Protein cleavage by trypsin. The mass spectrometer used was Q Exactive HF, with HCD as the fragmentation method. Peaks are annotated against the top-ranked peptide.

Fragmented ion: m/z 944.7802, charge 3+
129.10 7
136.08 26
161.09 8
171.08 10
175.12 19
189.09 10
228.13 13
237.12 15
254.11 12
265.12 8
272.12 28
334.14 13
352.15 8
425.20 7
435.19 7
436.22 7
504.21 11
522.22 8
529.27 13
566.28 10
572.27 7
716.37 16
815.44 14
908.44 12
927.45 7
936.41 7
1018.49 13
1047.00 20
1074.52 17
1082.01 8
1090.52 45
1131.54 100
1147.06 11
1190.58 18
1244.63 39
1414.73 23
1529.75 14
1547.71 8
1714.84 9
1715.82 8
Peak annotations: 136.08 = immonium Y, 161.09 = a2, 171.08 = b2-H2O, 175.12 = y1, 189.09 = b2, 228.13 = IGG internal, 237.12 = TY-CO internal, 265.12 = TY internal, 272.12 = b3-H2O, 334.14 = STY-H2O internal, 352.15 = STY internal, 435.19 = b4-H2O, 522.22 = b5-H2O, 566.28 = y10++, 716.37 = y5, 815.44 = y6, 908.44 = y17++, 1018.49 = y19++, 1047.00 = y20++, 1074.52 = y9, 1082.01 = y21-NH3++, 1090.52 = y21++, 1131.54 = y10, 1147.06 = y22++, 1190.58 = y23++, 1244.63 = y11, 1414.73 = y13, 1529.75 = y14, 1714.84 = y16
Assignment: TSTYSISGGYTGQDGLIGGSDVSYYKR [99%]
Mods: none
Chemical formula: C123H186N32O45
Calculated monoisotopic mass: 2831.3250 Da
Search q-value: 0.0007
Order not shown by the fragments: T1-S2, T3-Y4, G9-Y10, G12-Q13, G15-L16, G19-D21, S23-K26